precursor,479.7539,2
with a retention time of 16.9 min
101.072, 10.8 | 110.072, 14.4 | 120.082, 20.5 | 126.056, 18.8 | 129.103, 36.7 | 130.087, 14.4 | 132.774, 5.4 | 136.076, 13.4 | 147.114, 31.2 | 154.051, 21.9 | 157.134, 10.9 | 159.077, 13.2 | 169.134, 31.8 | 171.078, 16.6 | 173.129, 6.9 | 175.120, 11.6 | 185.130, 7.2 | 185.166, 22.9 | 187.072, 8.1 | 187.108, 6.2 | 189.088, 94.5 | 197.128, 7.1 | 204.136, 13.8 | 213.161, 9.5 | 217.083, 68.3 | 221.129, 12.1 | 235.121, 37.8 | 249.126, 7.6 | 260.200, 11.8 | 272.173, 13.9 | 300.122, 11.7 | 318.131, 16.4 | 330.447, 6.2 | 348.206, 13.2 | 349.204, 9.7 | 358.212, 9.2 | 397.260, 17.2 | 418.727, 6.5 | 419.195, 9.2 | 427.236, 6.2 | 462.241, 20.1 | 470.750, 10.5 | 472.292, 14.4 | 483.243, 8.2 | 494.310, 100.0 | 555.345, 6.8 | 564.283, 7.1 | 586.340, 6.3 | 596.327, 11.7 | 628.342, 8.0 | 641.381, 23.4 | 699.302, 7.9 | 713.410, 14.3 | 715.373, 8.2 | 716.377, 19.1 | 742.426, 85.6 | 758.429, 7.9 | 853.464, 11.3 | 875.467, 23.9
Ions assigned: 494.31 [y4] | 189.09 [a2] | 742.43 [y6] | 217.08 [b2] | 235.12 [internal PH] | 129.10 [y1-H2O] | 147.11 [y1] | 641.38 [y5] | 120.08 [imm. F] | 397.26 [y3] | 318.13 [b3] | 110.07 [imm. H] | 130.09 [y1-NH3] | 348.21 [internal PHL] | 221.13 [internal TF-CO] | 260.20 [y2] | 300.12 [b3-H2O] | 853.46 [y7-H2O] | 470.75 [prec-H2O^2] | 699.30 [b6] | 249.13 [internal TF] | 427.24 [y7-H2O^2]
Candidates:
- SETFPHLK (secure)
PTMs: none
Elemental formula: C44H67N11O13
Calculated mass: 957.4920 Da
Error: +1.3 ppm
Residues the ladder does not order: S1-E2

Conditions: Sample conditions: material: cells; genotype: wild type; treatment: electron donor: methanol; dose: 20 mM; medium: sulfate basal medium with cobalt and vitamin B12; time: mid-exponential phase. The proteins underwent trypsin digestion. Data were collected with HCD fragmentation on Orbitrap Exploris 480.